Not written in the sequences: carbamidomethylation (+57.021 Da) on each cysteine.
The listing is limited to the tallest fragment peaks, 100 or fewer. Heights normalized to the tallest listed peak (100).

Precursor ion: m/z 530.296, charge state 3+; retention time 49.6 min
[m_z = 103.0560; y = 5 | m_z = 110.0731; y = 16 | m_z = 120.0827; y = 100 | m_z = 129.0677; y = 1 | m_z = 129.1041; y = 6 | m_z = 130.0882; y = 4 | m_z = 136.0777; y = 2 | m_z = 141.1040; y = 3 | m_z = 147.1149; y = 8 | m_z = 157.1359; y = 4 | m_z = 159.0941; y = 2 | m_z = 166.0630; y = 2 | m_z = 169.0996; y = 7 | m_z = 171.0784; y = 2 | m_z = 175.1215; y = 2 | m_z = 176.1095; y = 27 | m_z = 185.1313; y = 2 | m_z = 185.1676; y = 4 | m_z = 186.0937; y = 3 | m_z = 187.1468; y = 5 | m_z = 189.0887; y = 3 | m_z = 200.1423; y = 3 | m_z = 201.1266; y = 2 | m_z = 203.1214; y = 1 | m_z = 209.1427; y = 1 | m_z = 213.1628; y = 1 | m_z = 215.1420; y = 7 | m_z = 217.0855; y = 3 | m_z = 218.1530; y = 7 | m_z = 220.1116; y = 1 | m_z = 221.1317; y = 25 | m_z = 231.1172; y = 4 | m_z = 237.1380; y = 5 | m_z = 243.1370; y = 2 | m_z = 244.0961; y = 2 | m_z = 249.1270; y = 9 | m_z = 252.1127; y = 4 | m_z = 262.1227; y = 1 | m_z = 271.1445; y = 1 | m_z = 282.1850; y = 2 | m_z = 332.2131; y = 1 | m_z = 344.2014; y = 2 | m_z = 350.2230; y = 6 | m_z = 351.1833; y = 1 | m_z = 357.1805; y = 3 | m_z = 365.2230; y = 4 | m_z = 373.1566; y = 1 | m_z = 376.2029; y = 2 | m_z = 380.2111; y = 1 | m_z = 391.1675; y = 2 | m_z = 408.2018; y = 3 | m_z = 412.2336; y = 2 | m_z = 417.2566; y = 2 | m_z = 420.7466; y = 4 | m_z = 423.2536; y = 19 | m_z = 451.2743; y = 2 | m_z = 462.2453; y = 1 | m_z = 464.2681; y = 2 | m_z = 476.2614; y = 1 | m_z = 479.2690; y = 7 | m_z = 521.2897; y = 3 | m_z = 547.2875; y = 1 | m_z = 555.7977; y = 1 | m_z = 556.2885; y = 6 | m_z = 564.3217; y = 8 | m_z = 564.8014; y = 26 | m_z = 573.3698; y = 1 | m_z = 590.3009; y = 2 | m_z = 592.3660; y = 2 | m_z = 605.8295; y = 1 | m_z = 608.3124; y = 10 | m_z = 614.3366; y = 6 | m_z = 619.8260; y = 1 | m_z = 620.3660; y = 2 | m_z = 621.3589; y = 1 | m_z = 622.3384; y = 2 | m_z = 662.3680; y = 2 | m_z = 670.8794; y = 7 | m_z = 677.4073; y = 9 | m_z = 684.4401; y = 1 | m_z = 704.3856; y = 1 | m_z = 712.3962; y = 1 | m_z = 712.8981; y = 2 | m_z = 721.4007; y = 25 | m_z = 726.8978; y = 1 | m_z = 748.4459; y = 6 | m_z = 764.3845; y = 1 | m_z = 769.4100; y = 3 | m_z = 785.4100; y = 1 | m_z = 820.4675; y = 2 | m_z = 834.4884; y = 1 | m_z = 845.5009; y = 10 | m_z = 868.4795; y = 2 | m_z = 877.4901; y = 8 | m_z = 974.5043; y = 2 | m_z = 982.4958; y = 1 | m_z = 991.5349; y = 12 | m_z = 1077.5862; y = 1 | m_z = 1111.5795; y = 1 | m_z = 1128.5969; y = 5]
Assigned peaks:
ion	m/z
y1	147.1149
y2	218.1530
y3	365.2230
y4	479.2690
y5	608.3124
y6	721.4007
y7	820.4675
y8	877.4901
y9	991.5349
y10	1128.5969
y10^2+	564.8014
y11^2+	614.3366
y12^2+	670.8794
b2	249.1270
b7	769.4100
b8	868.4795
y1-H2O	129.1041
y1-NH3	130.0882
y2-H2O	200.1423
y2-NH3	201.1266
y4-NH3	462.2453
y5-H2O	590.3009
y9-NH3	974.5043
y10-NH3^2+	556.2885
y12-NH3^2+	662.3680
y13-H2O^2+	712.3962
b2-H2O	231.1172
b3-H2O	344.2014
b7-H2O^2+	376.2029
a2	221.1317
int. LV-CO	185.1676
int. TL-CO	187.1468
int. VH-CO	209.1427
int. LV	213.1628
int. TL	215.1420
int. VH	237.1380
int. IE	243.1370
int. EN	244.0961
int. HN	252.1127
int. NF	262.1227
int. NGV	271.1445
int. LVH	350.2230
int. VHN	351.1833
int. IEN	357.1805
int. ENF-H2O	373.1566
int. ENF	391.1675
int. VHNG	408.2018
int. TLVH	451.2743
int. LVHN	464.2681
Imm-H	110.0731
Imm-F	120.0827
y13-H2O^2+ isotope	712.8981
Candidate: FTLVHNGVIENFAK - 99%
Mods: none | Calculated mass: 1587.8409 Da | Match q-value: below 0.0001 | Protein: Glutamine--fructose-6-phosphate aminotransferase [isomerizing] (glmS, A0A5F0MH84) | Species: Carnobacterium divergens | Observed mass: 1587.866 Da | Order not shown by the fragments: F1-T2
Looks chimeric with: TDPAIFLER, 2+, precursor 531.29. Ions: y1 175.1215, b2 217.0855, y4 564.3217, y5 677.4073, y6 748.4459, y7 845.5009

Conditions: Experimental condition: material: bacterial cells; medium: meat simulation medium; time: exponential growth phase. Proteins were proteolysed with trypsin. Instrument = Q Exactive HF-X; fragmentation = HCD.